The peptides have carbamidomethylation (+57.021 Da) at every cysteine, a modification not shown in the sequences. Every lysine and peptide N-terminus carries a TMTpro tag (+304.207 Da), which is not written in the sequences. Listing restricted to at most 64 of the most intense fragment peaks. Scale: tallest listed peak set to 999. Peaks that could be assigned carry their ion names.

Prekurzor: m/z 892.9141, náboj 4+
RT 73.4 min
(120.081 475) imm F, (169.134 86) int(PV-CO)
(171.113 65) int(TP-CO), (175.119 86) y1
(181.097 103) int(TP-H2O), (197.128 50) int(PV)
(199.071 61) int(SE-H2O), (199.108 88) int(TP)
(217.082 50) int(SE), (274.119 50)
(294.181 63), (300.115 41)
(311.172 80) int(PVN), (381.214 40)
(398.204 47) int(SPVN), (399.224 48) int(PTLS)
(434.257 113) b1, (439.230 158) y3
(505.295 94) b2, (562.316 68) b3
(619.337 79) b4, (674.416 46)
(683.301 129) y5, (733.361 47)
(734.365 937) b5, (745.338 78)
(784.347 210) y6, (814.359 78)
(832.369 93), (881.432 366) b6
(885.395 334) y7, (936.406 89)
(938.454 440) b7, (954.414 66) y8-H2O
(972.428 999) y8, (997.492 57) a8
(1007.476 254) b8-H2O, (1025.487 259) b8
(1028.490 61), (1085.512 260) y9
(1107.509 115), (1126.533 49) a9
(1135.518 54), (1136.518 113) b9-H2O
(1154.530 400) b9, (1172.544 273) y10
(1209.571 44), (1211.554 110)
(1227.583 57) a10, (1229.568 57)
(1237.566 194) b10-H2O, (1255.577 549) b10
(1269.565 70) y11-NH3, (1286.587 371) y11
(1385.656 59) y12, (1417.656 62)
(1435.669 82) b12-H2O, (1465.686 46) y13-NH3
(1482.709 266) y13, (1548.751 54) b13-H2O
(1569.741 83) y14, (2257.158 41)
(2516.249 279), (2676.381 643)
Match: EAGGDFGSETPTLSSSGDSPVNSLSTTEDTYR
Posterior probability: 99%
Modified residues: only the fixed ones; Formula: C142[13C]7H231N37[15N]2O62; Calculated monoisotopic mass: 3567.6297 Da; Cleavages seen: 22 of 31; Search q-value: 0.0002; Source protein: Protein TANC1 (Tanc1, Q6F6B3); Protein positions: 19-50; Protein's organism: Rattus norvegicus; Measured neutral mass: 3567.627 Da

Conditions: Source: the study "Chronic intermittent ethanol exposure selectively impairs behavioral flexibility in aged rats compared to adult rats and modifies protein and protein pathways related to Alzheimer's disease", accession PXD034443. The biological material was derived from Rattus norvegicus. Experimental condition: material: hippocampus; time: aged (70 weeks old at start); tmt mix: ethanol gavage and water gavage rats; fraction: 7. Digestion was done with trypsin. Tandem mass spectra were obtained on Q Exactive HF.